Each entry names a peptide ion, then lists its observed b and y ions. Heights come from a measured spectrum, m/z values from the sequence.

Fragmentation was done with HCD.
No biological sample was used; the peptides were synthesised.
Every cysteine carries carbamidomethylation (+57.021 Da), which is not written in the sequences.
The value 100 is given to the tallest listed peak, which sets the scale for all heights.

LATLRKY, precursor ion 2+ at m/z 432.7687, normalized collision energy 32
182.0812	4	y1
185.1284	22	b2
286.1761	2	b3
290.1843	1	y4++
310.1761	4	y2
340.7081	19	y5++
342.2318	2	b6++
376.2267	17	y6++
466.2773	7	y3
555.3613	2	b5
579.3613	19	y4
680.4090	100	y5
683.4563	4	b6
751.4461	77	y6

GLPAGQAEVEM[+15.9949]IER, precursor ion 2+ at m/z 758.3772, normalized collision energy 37
171.1128	18	b2
175.1190	75	y1
268.1656	34	b3
304.1616	25	y2
339.2027	7	b4
396.2242	2	b5
417.2456	25	y3
524.2827	2	b6
564.2810	30	y4
589.2795	5	y10++
673.3245	34	y12++
693.3236	52	y5
792.3920	64	y6
921.4346	80	y7
992.4717	100	y8
1120.5303	20	y9
1177.5518	91	y10
1248.5889	57	y11
1345.6416	14	y12

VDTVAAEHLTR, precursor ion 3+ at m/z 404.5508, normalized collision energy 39
175.1190	37	y1
215.1026	26	b2
263.6584	34	y4++
276.1666	27	y2
316.1503	9	b3
328.1797	6	y5++
363.6983	12	y6++
389.2507	44	y3
399.2169	17	y7++
448.7511	2	y8++
526.3096	77	y4
655.3522	32	y5
726.3893	54	y6
797.4265	100	y7
896.4948	12	y8

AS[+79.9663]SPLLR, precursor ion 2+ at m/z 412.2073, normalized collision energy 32
175.1190	24	y1
239.0428	3	b2
249.6736	95	y4++
288.2030	19	y2
401.2871	31	y3
498.3398	100	y4
585.3719	19	y5